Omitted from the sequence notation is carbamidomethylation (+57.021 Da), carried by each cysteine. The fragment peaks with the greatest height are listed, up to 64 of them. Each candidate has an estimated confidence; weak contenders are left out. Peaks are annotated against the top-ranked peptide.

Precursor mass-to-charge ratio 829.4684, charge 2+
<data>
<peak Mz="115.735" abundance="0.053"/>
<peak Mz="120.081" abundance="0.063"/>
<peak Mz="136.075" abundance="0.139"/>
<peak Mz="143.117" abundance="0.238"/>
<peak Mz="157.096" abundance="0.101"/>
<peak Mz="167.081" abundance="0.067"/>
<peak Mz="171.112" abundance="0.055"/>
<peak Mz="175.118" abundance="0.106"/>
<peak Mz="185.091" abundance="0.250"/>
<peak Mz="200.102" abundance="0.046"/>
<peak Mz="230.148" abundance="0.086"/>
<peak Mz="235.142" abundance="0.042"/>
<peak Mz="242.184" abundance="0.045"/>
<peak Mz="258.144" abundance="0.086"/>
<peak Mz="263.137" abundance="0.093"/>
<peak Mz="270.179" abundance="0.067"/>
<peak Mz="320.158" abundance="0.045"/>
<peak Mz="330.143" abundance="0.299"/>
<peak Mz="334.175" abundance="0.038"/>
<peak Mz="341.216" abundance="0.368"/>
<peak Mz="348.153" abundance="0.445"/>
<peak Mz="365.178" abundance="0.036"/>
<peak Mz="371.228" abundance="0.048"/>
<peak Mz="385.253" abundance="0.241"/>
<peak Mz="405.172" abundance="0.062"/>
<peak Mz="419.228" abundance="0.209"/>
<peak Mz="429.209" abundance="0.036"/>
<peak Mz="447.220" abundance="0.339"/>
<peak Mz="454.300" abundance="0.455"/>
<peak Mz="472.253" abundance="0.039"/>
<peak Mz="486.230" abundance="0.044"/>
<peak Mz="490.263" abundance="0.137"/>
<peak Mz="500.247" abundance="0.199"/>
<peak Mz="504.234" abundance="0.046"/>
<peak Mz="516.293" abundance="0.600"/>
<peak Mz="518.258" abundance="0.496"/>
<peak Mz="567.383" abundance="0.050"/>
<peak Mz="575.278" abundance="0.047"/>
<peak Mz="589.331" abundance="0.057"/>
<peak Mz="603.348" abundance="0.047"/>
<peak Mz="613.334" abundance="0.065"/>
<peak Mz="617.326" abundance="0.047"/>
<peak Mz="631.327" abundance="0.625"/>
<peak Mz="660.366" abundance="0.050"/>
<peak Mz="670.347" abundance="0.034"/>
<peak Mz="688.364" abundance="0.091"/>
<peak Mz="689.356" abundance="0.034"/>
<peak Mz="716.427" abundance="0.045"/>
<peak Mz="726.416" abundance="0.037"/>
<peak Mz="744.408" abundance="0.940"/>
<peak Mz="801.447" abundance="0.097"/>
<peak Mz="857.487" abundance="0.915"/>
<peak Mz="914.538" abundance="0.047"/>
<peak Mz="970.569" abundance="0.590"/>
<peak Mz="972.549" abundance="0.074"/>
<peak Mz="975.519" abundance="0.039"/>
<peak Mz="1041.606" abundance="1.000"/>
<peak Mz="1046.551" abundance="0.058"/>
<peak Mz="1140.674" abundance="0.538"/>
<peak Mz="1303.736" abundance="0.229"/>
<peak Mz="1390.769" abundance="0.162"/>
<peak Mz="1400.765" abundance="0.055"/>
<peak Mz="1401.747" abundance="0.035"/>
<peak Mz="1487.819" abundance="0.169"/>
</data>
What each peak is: 136.075 immonium Y | 143.117 a2 | 157.096 int(PS-CO) | 167.081 int(PS-H2O) | 171.112 b2 | 175.118 y1 | 185.091 int(PS) | 235.142 int(YV-CO) | 263.137 int(YV) | 330.143 int(PSY-H2O) | 334.175 int(YVA) | 348.153 int(PSY) | 385.253 y3 | 447.220 int(PSYV) | 490.263 a5 | 500.247 b5-H2O | 516.293 y4 | 518.258 b5 | 589.331 a6 | 617.326 b6 | 660.366 a7 | 670.347 b7-H2O | 688.364 b7 | 744.408 y6 | 801.447 b8 | 857.487 y7 | 914.538 b9 | 970.569 y8 | 1041.606 y9 | 1140.674 y10 | 1303.736 y11 | 1390.769 y12 | 1487.819 y13
Peptide: GIPSYVAILLDMPLR
Certainty: 99%
Mods: none; Formula: C77H128N18O20S; Calculated mass: 1656.9273 Da; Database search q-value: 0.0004; Measured neutral mass: 1656.922 Da; Order not shown by the fragments: G1-I2, L10-D11, P13-L14

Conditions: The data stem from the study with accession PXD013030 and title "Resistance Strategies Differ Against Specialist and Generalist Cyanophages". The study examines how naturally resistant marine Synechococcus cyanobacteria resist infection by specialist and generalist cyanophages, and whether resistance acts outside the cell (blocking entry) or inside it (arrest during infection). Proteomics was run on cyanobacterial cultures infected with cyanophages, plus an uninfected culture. Sample conditions: organism: Synechococcus; treatment: cyanophage infection. The peptides result from digestion with trypsin. Instrument used: Q Exactive. Fragmentation used: HCD.